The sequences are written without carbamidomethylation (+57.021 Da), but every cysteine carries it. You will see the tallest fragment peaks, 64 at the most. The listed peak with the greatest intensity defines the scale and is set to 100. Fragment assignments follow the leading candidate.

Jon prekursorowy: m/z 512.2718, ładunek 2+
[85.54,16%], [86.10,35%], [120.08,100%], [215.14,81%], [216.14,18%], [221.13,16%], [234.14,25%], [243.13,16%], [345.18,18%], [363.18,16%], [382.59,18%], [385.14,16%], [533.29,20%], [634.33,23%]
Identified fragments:
86.10,L/I immonium
120.08,F immonium
215.14,a2
216.14,y2-H2O
234.14,y2
243.13,b2
345.18,y3-H2O
533.29,y5
634.33,y6
Ranking:
#1 ELFTGIESK [99%]
Modifications: none | Precursor error: +0.6 ppm | Bonds covered: 4 of 8 | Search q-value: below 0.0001 | Organism: Streptococcus pneumoniae | Precursor neutral mass: 1022.529 Da | Residues the ladder does not order: E1-L2, G5-E7, S8-K9

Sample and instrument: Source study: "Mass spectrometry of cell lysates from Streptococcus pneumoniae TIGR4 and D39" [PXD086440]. Species listed for the study: Streptococcus pneumoniae TIGR4 and Streptococcus pneumoniae D39. Experimental condition: strain: D39; genotype: wild type; material: cell lysate; extract: size-exclusion fractions 4-5, >10 kDa, SDS-PAGE band. Proteolysis: trypsin. Note that the instrument was Q Exactive HF.